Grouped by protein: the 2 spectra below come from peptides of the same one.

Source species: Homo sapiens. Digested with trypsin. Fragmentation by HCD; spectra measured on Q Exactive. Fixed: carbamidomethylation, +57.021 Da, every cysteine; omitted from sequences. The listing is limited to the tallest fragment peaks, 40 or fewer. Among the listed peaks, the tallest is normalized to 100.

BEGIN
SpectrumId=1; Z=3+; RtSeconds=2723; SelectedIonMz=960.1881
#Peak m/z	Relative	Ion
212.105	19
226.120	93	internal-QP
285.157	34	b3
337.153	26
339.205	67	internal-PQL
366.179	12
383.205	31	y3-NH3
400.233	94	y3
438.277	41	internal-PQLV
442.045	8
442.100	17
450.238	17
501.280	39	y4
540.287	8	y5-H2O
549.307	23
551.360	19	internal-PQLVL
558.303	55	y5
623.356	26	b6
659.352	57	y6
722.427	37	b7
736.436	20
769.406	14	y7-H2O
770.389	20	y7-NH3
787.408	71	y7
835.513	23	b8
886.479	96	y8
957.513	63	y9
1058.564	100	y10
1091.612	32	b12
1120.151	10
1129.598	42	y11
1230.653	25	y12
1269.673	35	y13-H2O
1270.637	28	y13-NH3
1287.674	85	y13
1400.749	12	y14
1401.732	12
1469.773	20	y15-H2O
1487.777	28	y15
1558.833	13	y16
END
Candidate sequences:
  GVQPQLVLGGAAQTASLGTATAVQTGTPQR (99%)

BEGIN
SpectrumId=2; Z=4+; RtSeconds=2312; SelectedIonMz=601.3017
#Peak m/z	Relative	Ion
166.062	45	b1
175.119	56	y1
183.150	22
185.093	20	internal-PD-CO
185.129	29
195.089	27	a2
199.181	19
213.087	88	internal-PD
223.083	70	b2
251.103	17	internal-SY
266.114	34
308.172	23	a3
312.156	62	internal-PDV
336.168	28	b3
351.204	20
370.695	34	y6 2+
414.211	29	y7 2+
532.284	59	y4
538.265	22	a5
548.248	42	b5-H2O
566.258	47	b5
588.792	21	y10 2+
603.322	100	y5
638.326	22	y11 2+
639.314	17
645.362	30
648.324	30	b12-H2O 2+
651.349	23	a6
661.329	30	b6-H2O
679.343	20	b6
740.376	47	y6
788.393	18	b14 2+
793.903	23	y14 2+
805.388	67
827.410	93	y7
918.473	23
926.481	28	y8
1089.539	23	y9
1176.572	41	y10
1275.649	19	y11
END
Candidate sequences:
  [+27.9949]-HGITELHPDVVSYVSHATQQR (85%)

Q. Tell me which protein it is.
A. Transcription initiation factor TFIID subunit 4 (TAF4, O00268).

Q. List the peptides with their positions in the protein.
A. GVQPQLVLGGAAQTASLGTATAVQTGTPQR (545-574), HGITELHPDVVSYVSHATQQR (889-909).

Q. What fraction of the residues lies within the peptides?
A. They account for 51 of the protein's 1085 residues (5%).